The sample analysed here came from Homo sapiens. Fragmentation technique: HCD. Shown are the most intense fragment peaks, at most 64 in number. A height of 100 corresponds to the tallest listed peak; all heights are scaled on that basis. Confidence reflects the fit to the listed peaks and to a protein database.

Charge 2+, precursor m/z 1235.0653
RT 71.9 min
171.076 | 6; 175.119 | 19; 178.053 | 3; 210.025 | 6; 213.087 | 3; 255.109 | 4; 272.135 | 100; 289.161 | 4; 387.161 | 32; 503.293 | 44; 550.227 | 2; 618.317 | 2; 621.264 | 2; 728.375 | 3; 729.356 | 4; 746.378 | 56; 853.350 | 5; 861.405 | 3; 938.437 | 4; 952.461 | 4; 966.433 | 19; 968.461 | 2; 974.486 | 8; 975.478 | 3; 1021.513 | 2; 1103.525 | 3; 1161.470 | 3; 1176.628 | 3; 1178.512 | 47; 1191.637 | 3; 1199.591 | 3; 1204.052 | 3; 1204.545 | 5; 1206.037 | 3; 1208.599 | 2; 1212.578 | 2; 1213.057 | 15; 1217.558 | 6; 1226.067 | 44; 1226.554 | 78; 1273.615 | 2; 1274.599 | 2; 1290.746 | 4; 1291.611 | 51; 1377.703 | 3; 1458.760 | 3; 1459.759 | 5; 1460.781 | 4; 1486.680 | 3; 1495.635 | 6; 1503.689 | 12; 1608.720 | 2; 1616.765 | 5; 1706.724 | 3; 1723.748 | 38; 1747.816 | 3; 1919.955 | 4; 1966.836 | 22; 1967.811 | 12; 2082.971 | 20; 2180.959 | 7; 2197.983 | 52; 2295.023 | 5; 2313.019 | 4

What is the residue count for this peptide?
It has 21 residues.

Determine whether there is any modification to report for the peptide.
Yes. What should be reported: deamidation on N2.

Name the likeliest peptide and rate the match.
RN[Deamidated]DYATMLPDSTEIDQDTINR [0.99]

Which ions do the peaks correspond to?
175.119 y1 | 213.087 int(PD) | 255.109 b2-NH3 | 272.135 b2 | 289.161 y2 | 387.161 b3 | 503.293 y4 | 550.227 b4 | 618.317 y5 | 621.264 b5 | 729.356 y6-NH3 | 746.378 y6 | 853.350 b7 | 861.405 y7 | 938.437 a8 | 966.433 b8 | 974.486 y8 | 1103.525 y9 | 1178.512 b10 | 1226.067 parent-H2O²⁺ | 1226.554 parent-NH3²⁺ | 1291.611 y11 | 1495.635 b13 | 1503.689 y13 | 1608.720 b14 | 1616.765 y14 | 1706.724 b15-NH3 | 1723.748 b15 | 1747.816 y15 | 1966.836 b17 | 2082.971 y18 | 2180.959 b19 | 2197.983 y19 | 2295.023 b20 | 2313.019 y20

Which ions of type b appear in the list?
b2, b3, b4, b5, b7, b8, b10, b13, b14, b15, b17, b19 and b20.

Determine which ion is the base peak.
m/z 272.135 is b2: the first 2 residues (RN), charge 1+.